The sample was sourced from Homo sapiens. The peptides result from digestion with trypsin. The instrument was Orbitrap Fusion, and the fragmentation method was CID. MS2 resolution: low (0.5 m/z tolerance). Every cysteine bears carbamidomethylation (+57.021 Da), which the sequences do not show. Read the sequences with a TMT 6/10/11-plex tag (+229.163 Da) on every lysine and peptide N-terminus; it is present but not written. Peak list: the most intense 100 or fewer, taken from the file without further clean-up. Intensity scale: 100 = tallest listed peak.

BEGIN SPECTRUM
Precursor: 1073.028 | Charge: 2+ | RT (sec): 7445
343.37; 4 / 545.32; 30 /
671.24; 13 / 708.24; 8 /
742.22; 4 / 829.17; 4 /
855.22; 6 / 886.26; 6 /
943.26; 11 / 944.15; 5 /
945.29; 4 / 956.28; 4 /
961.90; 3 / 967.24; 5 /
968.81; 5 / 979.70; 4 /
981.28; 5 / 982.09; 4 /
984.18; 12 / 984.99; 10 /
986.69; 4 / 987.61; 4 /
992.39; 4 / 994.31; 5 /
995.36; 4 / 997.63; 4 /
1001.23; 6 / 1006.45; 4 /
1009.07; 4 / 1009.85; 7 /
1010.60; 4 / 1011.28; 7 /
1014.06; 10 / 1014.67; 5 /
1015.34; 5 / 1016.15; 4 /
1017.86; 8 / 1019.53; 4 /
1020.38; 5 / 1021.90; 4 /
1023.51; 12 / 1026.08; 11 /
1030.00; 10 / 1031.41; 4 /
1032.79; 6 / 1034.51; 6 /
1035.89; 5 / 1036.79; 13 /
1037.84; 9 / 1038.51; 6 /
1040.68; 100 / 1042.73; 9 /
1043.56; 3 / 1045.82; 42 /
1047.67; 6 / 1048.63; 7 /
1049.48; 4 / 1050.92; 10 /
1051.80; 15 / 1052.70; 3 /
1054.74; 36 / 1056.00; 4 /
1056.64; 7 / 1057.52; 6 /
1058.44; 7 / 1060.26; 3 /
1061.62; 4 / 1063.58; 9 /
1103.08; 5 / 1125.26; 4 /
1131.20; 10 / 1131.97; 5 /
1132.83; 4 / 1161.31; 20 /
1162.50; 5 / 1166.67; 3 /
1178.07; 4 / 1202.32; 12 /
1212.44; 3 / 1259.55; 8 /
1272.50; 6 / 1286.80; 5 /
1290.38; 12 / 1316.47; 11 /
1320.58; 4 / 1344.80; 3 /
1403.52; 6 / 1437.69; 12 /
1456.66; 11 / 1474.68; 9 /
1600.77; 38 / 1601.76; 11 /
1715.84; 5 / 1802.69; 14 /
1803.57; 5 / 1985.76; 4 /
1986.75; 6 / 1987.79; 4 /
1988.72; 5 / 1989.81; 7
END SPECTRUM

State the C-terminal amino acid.
Arginine, written R.

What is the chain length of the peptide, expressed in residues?
It has 19 residues.

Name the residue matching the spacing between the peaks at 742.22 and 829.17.
The gap equals 86.95 and corresponds to serine (S), which has a residue mass of 87.03.

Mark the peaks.
m/z 545.32: b3
m/z 671.24: y7
m/z 708.24: b4
m/z 742.22: y8
m/z 829.17: y9
m/z 855.22: b5
m/z 886.26: y10
m/z 943.26: y11
m/z 944.15: y11 isotope
m/z 956.28: a6
m/z 984.18: b6
m/z 984.99: b6 isotope
m/z 1014.06: y12
m/z 1063.58: prec-H2O++
m/z 1131.20: b7
m/z 1161.31: y13
m/z 1162.50: y13 isotope
m/z 1202.32: b8
m/z 1259.55: b9
m/z 1272.50: y14-H2O
m/z 1290.38: y14
m/z 1316.47: b10
m/z 1403.52: b11
m/z 1437.69: y15
m/z 1456.66: b12-H2O
m/z 1474.68: b12
m/z 1600.77: y16
m/z 1601.76: y16 isotope
m/z 1802.69: y18
m/z 1803.57: y18 isotope

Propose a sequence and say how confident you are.
ISDYFEFAGGSAPGTSPGR
Certainty: very strong, 99%
Alternative assignments: n/a

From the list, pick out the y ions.
y7, y8, y9, y10, y11, y12, y13, y14, y15, y16 and y18.

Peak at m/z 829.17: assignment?
mz=829.17; ion=y9; description=the last 9 residues (SAPGTSPGR), charge 1+